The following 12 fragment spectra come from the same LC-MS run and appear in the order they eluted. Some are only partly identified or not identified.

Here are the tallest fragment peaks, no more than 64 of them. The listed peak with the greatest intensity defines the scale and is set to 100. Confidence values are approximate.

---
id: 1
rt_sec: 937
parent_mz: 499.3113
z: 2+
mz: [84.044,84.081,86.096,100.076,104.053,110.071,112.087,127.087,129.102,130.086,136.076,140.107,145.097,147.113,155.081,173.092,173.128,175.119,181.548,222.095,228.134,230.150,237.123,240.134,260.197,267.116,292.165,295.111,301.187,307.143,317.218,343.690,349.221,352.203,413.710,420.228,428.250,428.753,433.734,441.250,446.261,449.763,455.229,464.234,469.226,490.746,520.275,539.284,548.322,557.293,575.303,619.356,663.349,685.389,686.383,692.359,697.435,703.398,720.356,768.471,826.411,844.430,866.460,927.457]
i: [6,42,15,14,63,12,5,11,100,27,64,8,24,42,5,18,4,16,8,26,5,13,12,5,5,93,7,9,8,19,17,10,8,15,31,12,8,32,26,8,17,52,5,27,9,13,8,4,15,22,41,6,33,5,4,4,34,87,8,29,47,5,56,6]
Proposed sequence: none found

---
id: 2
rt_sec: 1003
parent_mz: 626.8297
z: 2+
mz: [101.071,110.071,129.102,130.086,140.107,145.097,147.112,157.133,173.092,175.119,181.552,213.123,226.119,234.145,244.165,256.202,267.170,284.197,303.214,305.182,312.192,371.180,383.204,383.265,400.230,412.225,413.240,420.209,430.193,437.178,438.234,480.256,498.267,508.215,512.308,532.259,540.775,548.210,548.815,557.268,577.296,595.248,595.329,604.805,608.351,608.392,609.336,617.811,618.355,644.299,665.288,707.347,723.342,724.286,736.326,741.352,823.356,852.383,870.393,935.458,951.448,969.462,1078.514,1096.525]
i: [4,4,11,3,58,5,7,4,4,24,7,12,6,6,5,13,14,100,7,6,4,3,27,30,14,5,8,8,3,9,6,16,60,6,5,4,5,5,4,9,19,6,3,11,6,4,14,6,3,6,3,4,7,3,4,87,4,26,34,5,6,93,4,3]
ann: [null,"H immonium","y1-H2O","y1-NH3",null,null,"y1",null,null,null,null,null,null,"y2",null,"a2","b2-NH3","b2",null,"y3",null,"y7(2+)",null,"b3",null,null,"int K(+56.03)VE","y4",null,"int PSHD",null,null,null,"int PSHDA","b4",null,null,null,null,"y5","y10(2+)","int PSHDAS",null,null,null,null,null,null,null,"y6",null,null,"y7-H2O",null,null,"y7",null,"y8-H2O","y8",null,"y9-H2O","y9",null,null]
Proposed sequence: VK(+56.03)VEPSHDASK, 0.90
Modifications: propionylation on K2
Bond coverage: 10 of 10

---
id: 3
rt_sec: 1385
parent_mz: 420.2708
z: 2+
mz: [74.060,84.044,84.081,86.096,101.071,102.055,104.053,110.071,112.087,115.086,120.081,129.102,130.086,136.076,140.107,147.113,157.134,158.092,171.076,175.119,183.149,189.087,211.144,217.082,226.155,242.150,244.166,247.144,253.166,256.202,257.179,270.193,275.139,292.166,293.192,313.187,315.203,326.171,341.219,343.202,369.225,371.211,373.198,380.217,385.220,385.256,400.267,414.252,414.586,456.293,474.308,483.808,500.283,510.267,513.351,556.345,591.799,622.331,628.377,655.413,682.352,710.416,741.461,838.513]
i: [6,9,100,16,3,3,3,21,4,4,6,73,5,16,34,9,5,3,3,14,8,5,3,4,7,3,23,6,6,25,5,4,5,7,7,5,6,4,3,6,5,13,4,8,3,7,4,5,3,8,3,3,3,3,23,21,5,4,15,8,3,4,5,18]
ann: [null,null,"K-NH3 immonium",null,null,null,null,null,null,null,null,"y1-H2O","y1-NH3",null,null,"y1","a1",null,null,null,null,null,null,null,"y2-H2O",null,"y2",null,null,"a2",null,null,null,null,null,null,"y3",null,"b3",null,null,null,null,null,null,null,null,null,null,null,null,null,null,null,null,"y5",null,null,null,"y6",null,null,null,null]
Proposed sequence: K(+56.03)VGK(+56.03)APK, 0.75

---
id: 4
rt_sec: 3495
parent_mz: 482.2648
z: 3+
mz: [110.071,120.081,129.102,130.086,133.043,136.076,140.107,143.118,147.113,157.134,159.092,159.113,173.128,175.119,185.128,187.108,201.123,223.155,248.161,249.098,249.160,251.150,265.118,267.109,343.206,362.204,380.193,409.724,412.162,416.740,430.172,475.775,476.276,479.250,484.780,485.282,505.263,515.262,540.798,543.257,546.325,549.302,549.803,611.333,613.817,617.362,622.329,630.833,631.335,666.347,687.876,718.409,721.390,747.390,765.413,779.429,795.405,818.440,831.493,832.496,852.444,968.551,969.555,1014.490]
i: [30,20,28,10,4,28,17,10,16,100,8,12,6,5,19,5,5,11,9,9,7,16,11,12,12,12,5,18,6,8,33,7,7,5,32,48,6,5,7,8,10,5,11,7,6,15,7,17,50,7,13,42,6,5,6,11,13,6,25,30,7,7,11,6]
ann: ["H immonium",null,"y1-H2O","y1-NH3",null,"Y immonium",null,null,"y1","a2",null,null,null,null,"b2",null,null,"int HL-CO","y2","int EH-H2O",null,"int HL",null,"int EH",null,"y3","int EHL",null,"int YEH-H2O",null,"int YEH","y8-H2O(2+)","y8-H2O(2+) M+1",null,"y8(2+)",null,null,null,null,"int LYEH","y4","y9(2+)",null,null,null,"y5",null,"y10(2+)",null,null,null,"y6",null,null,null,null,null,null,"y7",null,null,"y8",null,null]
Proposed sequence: ALYEHLTAK(+56.03)NTK, 0.90
Modifications: propionylation on K9
Bond coverage: 10 of 11

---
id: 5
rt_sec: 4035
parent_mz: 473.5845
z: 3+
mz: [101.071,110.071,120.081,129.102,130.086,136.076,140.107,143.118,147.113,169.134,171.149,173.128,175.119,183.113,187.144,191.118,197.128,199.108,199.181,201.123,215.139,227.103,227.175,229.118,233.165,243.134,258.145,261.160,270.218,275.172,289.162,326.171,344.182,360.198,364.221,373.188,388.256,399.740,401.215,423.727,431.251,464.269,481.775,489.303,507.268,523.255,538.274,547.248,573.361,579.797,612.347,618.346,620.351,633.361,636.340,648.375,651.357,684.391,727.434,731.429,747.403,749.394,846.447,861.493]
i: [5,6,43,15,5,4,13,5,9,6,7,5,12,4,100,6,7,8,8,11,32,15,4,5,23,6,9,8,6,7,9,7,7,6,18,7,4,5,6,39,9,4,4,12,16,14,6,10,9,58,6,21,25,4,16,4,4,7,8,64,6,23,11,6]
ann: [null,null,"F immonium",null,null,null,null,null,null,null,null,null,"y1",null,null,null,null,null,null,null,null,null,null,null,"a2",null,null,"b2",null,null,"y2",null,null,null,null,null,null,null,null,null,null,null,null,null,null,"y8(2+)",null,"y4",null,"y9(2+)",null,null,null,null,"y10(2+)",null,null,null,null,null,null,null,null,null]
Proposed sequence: FLLINRN(+0.98)EENR, 0.70; FLLIN(+0.98)RNEENR, 0.30

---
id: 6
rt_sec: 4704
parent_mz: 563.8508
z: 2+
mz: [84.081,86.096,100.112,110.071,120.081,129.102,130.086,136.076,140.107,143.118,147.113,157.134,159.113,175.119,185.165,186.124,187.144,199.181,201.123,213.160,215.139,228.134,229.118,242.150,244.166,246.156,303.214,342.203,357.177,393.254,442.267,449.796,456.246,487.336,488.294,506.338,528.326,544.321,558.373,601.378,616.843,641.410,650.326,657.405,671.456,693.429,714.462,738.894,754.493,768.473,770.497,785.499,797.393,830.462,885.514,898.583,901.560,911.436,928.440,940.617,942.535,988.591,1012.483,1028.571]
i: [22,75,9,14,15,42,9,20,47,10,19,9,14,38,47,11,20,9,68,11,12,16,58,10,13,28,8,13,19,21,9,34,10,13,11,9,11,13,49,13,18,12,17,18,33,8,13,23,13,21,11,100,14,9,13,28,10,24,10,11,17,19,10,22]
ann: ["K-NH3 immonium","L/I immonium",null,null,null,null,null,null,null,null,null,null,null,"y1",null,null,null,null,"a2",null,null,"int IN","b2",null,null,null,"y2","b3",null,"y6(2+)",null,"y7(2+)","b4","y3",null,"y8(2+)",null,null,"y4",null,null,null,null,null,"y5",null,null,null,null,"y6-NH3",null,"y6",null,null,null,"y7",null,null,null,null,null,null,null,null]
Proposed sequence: DLINLAK(+56.03)KR, 0.90
Modifications: propionylation on K7
Bond coverage: 8 of 8

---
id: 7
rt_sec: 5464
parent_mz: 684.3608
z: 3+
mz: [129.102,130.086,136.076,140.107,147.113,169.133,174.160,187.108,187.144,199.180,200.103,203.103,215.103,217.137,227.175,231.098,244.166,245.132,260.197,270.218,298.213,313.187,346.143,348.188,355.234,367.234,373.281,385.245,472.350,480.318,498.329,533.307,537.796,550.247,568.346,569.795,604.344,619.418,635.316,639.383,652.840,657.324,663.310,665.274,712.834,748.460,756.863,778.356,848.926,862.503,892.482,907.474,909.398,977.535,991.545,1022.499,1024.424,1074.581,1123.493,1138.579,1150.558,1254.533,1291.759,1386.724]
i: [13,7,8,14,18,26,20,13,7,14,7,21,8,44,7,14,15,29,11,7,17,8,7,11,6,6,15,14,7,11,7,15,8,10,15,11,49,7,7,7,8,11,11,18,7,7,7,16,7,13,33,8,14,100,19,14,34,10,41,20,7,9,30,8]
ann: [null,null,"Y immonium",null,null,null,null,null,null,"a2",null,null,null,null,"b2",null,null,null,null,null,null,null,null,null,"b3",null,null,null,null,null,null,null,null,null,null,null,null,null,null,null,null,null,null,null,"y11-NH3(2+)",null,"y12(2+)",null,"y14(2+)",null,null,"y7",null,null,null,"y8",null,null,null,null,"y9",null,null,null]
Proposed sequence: LLQALAQYQN(+0.98)HLQEQPR, 0.90
Modifications: deamidation on N10
Bond coverage: 6 of 16

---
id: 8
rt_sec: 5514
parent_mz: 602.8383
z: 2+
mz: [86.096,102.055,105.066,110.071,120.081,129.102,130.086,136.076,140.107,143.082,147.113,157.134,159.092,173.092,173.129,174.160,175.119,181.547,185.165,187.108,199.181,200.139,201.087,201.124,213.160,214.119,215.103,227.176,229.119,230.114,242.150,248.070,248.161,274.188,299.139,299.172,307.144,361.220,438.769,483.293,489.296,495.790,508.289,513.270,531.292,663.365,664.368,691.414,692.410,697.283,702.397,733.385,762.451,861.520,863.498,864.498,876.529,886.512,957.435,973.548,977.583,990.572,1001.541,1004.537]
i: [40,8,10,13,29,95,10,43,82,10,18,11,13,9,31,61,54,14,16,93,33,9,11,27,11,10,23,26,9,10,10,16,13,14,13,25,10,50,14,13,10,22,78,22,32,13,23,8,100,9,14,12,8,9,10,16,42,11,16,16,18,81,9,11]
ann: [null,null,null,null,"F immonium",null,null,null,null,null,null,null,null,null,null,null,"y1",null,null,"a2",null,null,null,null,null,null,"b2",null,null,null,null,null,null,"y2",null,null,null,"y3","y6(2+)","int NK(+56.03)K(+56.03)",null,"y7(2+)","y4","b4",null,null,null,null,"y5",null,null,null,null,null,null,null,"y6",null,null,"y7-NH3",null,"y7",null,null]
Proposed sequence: DVNK(+56.03)K(+56.03)FSVR, 0.90
Modifications: propionylation on K4 and propionylation on K5
Bond coverage: 7 of 8

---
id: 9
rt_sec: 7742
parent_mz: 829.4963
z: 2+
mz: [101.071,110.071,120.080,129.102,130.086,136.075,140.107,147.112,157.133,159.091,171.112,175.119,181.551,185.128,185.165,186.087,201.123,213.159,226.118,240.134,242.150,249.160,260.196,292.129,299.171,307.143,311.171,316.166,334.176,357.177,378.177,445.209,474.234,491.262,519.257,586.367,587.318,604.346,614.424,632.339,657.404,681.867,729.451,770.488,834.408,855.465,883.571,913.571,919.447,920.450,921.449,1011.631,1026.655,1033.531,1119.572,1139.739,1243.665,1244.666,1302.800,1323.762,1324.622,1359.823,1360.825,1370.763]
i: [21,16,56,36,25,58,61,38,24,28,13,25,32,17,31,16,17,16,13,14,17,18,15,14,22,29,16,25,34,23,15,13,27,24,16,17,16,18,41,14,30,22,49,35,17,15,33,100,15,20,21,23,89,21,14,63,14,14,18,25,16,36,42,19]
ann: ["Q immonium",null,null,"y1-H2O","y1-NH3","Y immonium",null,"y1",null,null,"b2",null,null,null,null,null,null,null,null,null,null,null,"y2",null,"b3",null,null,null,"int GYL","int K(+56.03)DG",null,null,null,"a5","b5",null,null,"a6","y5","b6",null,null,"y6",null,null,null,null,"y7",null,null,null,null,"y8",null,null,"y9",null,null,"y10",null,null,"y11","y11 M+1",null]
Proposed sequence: IGQGYLIK(+56.03)DGK(+56.03)LIK, 0.90
Modifications: propionylation on K8 and propionylation on K11
Bond coverage: 10 of 13

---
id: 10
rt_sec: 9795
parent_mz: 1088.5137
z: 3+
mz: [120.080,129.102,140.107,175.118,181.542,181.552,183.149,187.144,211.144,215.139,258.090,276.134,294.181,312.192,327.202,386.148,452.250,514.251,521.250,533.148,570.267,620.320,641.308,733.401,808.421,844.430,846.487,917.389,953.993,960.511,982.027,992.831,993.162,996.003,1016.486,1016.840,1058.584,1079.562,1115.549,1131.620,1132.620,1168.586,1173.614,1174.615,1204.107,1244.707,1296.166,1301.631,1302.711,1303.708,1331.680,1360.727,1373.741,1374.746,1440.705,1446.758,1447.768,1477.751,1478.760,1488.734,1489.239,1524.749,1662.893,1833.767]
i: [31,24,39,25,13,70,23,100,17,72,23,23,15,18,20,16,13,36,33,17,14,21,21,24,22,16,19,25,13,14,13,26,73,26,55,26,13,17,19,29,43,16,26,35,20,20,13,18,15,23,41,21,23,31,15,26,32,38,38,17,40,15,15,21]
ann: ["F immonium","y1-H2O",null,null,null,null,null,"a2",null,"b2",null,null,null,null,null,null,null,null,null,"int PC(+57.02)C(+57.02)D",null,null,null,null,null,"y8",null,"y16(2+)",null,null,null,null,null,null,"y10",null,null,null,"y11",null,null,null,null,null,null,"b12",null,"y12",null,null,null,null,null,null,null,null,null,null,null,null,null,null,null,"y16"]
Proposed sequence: TIFQGIAAK(+57.02)VGTGEPC(+57.02)C(+57.02)DWVGDEGAGHFVK, 0.30

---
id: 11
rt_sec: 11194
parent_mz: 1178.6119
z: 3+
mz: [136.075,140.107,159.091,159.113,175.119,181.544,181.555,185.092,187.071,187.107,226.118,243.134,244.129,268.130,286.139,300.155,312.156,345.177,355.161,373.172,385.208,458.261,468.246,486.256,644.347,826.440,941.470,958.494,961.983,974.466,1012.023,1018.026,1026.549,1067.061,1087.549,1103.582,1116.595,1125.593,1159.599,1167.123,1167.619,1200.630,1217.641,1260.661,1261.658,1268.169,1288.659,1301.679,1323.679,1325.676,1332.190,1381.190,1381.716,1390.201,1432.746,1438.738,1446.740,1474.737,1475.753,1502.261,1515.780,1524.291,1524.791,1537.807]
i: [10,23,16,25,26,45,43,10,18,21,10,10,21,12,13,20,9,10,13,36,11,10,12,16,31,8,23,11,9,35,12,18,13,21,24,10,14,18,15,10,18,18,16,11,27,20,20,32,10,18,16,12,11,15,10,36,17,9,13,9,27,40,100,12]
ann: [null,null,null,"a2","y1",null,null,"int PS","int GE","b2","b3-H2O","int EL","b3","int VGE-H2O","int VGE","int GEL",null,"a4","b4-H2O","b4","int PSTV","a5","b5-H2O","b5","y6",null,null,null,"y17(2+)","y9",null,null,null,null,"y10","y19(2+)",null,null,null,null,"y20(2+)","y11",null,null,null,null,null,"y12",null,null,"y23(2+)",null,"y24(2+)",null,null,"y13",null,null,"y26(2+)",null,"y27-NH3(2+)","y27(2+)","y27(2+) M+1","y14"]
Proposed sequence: SVGELPSTVESLQK(+56.03)VQEQVHTLLSQDQAQAAR selected as M+1, 0.90
Modifications: propionylation on K14
Bond coverage: 18 of 31

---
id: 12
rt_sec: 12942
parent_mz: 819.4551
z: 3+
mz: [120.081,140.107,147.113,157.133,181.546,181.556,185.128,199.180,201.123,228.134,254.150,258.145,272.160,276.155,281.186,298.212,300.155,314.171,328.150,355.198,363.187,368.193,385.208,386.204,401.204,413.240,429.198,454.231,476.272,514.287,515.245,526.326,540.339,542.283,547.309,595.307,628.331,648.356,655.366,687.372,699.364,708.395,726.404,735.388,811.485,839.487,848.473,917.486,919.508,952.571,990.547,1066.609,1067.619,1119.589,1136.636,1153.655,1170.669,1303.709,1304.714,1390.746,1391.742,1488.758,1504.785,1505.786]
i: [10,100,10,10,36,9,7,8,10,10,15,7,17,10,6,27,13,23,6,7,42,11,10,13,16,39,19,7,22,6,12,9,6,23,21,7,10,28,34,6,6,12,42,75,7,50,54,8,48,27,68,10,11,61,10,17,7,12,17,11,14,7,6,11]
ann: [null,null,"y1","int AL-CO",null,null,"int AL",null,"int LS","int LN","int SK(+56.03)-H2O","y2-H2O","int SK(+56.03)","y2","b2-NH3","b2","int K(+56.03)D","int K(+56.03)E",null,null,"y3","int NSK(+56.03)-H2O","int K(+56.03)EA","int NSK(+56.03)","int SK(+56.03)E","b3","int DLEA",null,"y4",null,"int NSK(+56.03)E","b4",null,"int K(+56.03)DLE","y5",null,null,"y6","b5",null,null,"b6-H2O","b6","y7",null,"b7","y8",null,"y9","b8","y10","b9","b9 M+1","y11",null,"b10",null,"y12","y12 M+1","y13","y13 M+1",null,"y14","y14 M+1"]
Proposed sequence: LK(+56.03)DLEALLNSK(+56.03)EAALSTALSEK, 0.90
Modifications: propionylation on K2 and propionylation on K11
Bond coverage: 20 of 21

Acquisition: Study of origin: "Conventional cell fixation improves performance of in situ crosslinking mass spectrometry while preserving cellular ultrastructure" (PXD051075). Organisms in this study: Escherichia coli and Homo sapiens. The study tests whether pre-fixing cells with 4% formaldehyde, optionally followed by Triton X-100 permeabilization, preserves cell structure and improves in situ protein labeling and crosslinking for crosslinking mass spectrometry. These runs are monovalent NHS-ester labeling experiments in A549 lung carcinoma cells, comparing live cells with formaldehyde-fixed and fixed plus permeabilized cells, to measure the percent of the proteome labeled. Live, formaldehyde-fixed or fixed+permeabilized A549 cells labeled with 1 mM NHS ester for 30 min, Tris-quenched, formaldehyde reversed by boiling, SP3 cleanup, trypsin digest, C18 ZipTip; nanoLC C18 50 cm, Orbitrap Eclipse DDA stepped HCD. Recorded for this sample: strain: A549; material: cells; treatment: 4% formaldehyde fixation; dose: 1 mM labeling reagent; time: 30 min labeling; medium: Ham's F-12K with 10% FBS. The protease here was trypsin. Fragmentation: HCD; instrument: Orbitrap Eclipse.